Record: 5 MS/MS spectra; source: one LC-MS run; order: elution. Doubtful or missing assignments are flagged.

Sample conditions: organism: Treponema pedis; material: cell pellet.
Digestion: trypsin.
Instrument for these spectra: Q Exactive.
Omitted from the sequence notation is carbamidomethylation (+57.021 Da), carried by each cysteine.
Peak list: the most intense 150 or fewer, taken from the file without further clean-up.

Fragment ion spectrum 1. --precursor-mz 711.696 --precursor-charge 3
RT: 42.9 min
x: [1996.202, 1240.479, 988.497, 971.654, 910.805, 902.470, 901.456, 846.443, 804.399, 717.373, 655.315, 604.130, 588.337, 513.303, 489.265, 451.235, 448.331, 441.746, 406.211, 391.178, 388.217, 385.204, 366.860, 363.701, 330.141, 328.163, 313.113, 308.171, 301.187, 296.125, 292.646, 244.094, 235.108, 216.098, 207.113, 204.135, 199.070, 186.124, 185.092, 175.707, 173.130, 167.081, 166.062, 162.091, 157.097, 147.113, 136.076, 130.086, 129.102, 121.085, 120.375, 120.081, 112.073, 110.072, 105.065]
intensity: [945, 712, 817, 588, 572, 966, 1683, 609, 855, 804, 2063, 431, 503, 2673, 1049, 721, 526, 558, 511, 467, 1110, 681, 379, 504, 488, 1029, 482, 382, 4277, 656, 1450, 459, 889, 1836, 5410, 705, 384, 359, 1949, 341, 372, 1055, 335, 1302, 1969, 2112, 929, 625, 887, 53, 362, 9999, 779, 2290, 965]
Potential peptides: {"FSPSVYHAVGVSPSEVTSPGK via the M+1 peak": "secure, 98%"}
Elemental formula: C96H146N24O31
Theoretical neutral mass: 2131.0586 Da
Source protein: TatD family hydrolase (TPE_0558, S6A817)
Order not shown by the fragments: F1-S2, P3-V9, G10-S12
Fragment annotation: 110.072 (immonium H) | 120.081 (immonium F) | 121.085 (immonium F isotope) | 129.102 (y(1)-H2O) | 130.086 (y(1)-NH3) | 136.076 (immonium Y) | 147.113 (y(1)) | 157.097 (internal-VG) | 167.081 (internal-SP-H2O) | 185.092 (internal-SP) | 186.124 (y(2)-H2O) | 204.135 (y(2)) | 207.113 (a(2)) | 235.108 (b(2)) | 301.187 (y(3)) | 308.171 (internal-HAV) | 388.217 (y(4)) | 451.235 (y(9)²⁺) | 489.265 (y(5)) | 588.337 (y(6)) | 655.315 (internal-PSVYHA) | 717.373 (y(7)) | 804.399 (y(8)) | 901.456 (y(9)) | 988.497 (b(9))

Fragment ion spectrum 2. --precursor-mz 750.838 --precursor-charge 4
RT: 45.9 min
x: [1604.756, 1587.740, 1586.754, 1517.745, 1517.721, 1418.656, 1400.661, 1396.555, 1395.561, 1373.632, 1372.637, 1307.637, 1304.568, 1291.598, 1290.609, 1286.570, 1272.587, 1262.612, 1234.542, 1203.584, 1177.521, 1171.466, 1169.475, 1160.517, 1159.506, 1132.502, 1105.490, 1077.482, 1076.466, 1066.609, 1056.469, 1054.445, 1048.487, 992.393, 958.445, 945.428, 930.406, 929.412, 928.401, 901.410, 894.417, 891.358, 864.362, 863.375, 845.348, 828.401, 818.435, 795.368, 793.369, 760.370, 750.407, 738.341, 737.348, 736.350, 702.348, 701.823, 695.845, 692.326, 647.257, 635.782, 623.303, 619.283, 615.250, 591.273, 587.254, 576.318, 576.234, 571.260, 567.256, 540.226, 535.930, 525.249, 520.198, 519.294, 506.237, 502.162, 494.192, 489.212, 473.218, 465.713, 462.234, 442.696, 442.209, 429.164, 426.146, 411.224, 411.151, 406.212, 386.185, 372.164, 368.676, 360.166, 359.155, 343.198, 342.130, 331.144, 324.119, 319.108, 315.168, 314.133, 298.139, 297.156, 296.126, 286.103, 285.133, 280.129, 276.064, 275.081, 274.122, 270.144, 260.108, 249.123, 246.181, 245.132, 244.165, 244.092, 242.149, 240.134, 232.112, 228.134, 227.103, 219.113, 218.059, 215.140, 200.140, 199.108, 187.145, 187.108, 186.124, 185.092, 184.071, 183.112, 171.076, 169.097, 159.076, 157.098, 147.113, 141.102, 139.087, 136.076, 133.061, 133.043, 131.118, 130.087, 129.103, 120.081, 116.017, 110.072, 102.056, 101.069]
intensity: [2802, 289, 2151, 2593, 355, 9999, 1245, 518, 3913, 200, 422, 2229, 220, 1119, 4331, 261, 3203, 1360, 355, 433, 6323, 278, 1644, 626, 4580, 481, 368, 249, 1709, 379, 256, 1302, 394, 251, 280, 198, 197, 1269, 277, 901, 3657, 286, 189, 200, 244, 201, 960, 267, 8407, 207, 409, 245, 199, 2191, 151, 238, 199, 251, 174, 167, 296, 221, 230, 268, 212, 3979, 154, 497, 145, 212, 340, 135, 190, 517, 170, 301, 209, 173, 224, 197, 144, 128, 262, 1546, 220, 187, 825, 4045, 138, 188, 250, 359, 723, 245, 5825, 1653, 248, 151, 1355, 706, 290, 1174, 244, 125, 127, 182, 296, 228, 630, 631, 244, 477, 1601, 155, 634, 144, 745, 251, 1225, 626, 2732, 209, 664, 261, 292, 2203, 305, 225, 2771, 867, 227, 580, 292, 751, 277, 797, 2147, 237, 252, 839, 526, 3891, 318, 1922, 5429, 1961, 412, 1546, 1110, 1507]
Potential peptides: {"GKEFENSHFTIQVSPEDCTGCGLCVK via the M+1 peak": "secure, 99%"}
Elemental formula: C126H195N35O44S3
Theoretical neutral mass: 2998.3259 Da
Source protein: Pyruvate ferredoxin/flavodoxin oxidoreductase (TPE_0803, S6A867)
Order not shown by the fragments: G1-K2, N6-H8, P15-E16
Fragment annotation: 101.069 (immonium Q) | 102.056 (immonium E) | 110.072 (immonium H) | 120.081 (immonium F) | 129.103 (y(1)-H2O) | 130.087 (y(1)-NH3) | 133.043 (immonium C(cam)) | 147.113 (y(1)) | 157.098 (internal-SP-CO) | 159.076 (internal-TG) | 169.097 (b(2)-NH3) | 185.092 (internal-SP) | 186.124 (b(2)) | 187.108 (internal-VS) | 187.145 (internal-TI-CO) | 199.108 (internal-PE-CO) | 200.140 (internal-QV-CO) | 215.140 (internal-TI) | 218.059 (internal-GC) | 227.103 (internal-PE) | 228.134 (internal-QV) | 232.112 (internal-CV-CO) | 242.149 (internal-IQ) | 244.092 (internal-EN) | 246.181 (y(2)) | 249.123 (internal-FT) | 260.108 (internal-CV) | 274.122 (internal-LC) | 275.081 (internal-GCG) | 276.064 (internal-DC) | 285.133 (internal-HF) | 296.126 (internal-SPE-H2O) | 297.156 (b(3)-H2O) | 298.139 (b(3)-NH3) | 314.133 (internal-SPE) | 315.168 (b(3)) | 319.108 (internal-CTG) | 324.119 (internal-PED-H2O) | 331.144 (internal-CGL) | 342.130 (internal-PED) | 343.198 (internal-TIQ) | 360.166 (y(6)-NH3²⁺) | 368.676 (y(6)²⁺) | 372.164 (internal-SHF) | 386.185 (internal-HFT) | 406.212 (y(3)) | 429.164 (internal-SPED) | 462.234 (b(4)) | 502.162 (internal-PEDC) | 519.294 (y(4)) | 576.234 (y(10)-H2O²⁺) | 576.318 (y(5)) | 591.273 (b(5)) | 736.350 (y(6)) | 737.348 (y(6) isotope) | 793.369 (y(7)) | 894.417 (y(8)) | 929.412 (b(8)) | 1048.487 (a(9)) | 1054.445 (y(9)) | 1076.466 (b(9)) | 1132.502 (b(20)²⁺) | 1159.506 (b(10)-H2O) | 1160.517 (b(10)-H2O isotope) | 1169.475 (y(10)) | 1177.521 (b(10)) | 1262.612 (a(11)) | 1272.587 (b(11)-H2O) | 1290.609 (b(11)) | 1395.561 (y(12)) | 1396.555 (y(12) isotope) | 1400.661 (b(12)-H2O) | 1418.656 (b(12)) | 1517.745 (b(13)) | 1586.754 (b(14)-H2O) | 1604.756 (b(14))

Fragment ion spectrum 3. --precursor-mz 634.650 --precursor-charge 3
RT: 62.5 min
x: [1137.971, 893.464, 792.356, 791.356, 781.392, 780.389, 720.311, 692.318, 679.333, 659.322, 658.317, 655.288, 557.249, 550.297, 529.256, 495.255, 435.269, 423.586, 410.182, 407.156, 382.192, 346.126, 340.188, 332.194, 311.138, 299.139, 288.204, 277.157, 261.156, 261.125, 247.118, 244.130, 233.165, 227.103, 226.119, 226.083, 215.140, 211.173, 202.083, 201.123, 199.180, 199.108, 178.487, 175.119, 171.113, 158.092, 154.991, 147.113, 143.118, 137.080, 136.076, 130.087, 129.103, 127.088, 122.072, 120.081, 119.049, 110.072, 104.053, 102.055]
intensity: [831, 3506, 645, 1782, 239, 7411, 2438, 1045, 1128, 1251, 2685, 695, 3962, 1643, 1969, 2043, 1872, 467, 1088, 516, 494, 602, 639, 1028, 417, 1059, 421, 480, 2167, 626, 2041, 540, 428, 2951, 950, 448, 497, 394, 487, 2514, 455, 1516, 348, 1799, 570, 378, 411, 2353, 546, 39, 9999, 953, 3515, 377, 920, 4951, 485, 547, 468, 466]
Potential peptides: {"ASNEYTTAGILTEDFLR via the M+1 peak": "probable, 90%"}
Elemental formula: C83H129N21O30
Theoretical neutral mass: 1899.9214 Da
Source protein: ATP-dependent zinc metalloprotease FtsH (sH, S6A269)
Order not shown by the fragments: A1-I10
Fragment annotation: 102.055 (immonium E) | 120.081 (immonium F) | 136.076 (immonium Y) | 137.080 (immonium Y isotope) | 158.092 (y(1)-NH3) | 175.119 (y(1)) | 288.204 (y(2)) | 346.126 (internal-TED) | 382.192 (y(6)-NH3²⁺) | 407.156 (internal-NEY) | 435.269 (y(3)) | 550.297 (y(4)) | 679.333 (y(5)) | 780.389 (y(6)) | 781.392 (y(6) isotope) | 893.464 (y(7))

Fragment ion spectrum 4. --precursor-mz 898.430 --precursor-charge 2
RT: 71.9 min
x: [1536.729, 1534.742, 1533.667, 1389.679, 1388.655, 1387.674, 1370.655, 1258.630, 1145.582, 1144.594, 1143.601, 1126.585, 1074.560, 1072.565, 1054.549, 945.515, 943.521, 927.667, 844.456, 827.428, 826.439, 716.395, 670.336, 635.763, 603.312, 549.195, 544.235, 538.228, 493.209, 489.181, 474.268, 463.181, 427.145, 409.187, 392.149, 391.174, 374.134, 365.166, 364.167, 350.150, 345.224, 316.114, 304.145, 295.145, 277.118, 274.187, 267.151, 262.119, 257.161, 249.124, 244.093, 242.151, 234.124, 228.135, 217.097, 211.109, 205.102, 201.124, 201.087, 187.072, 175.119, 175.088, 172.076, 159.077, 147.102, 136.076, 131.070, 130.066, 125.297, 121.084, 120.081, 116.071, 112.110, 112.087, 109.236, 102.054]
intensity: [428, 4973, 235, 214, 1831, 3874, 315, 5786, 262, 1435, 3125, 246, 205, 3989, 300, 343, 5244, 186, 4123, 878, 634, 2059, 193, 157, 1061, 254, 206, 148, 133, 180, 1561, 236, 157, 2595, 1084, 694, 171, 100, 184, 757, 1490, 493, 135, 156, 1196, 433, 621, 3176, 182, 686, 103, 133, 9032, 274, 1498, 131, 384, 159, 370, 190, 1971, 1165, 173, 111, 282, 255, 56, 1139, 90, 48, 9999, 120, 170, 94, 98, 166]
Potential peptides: {"NFFEN(deam)AEVQLEEAVR": "secure, 99%"}
Elemental formula: C79H118N20O28
Theoretical neutral mass: 1794.8424 Da
Source protein: Pyruvate, phosphate dikinase (TPE_0041, S6A7R4)
Order not shown by the fragments: N1-F2
Fragment annotation: 102.054 (immonium E) | 112.087 (immonium R-NH3) | 120.081 (immonium F) | 121.084 (immonium F isotope) | 159.077 (internal-N(deam)A-CO) | 175.119 (y(1)) | 187.072 (internal-N(deam)A) | 201.087 (internal-AE) | 228.135 (internal-VQ) | 234.124 (a(2)) | 242.151 (internal-QL) | 249.124 (internal-FE-CO) | 257.161 (y(2)-NH3) | 262.119 (b(2)) | 267.151 (internal-FF-CO) | 274.187 (y(2)) | 277.118 (internal-FE) | 295.145 (internal-FF) | 316.114 (internal-EN(deam)A) | 345.224 (y(3)) | 374.134 (internal-FEN(deam)-H2O) | 391.174 (b(3)-H2O) | 392.149 (internal-FEN(deam)) | 409.187 (b(3)) | 463.181 (internal-FEN(deam)A) | 474.268 (y(4)) | 538.228 (b(4)) | 603.312 (y(5)) | 716.395 (y(6)) | 826.439 (y(7)-H2O) | 827.428 (y(7)-NH3) | 844.456 (y(7)) | 943.521 (y(8)) | 1054.549 (y(9)-H2O) | 1072.565 (y(9)) | 1126.585 (y(10)-NH3) | 1143.601 (y(10)) | 1258.630 (y(11)) | 1370.655 (y(12)-NH3) | 1387.674 (y(12)) | 1534.742 (y(13))

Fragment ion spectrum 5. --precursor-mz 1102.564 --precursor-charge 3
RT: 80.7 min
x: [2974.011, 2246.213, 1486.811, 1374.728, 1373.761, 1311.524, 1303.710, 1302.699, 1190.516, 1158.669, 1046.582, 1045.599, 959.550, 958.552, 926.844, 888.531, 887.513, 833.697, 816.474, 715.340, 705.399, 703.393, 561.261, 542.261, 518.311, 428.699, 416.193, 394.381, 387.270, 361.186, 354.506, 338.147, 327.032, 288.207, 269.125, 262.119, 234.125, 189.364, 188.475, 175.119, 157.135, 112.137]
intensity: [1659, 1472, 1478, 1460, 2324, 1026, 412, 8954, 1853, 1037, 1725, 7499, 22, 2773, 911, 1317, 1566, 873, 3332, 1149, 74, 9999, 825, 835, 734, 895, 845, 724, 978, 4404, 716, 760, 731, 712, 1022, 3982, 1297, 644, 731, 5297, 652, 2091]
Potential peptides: {"NFVAETASDSPAP(ox)GGGSVSALAGSLSAALGQMVIR via the M+1 peak": "favoured, 75%"}
Fragment annotation: 175.119 (y(1)) | 234.125 (a(2)) | 262.119 (b(2)) | 288.207 (y(2)) | 361.186 (b(3)) | 387.270 (y(3)) | 416.193 (internal-GQMV) | 518.311 (y(4)) | 561.261 (b(5)) | 703.393 (y(6)) | 715.340 (b(7)-H2O) | 816.474 (y(7)) | 887.513 (y(8)) | 958.552 (y(9)) | 959.550 (y(9) isotope) | 1045.599 (y(10)) | 1158.669 (y(11)) | 1190.516 (b(12)) | 1302.699 (y(13)) | 1303.710 (y(13) isotope) | 1373.761 (y(14))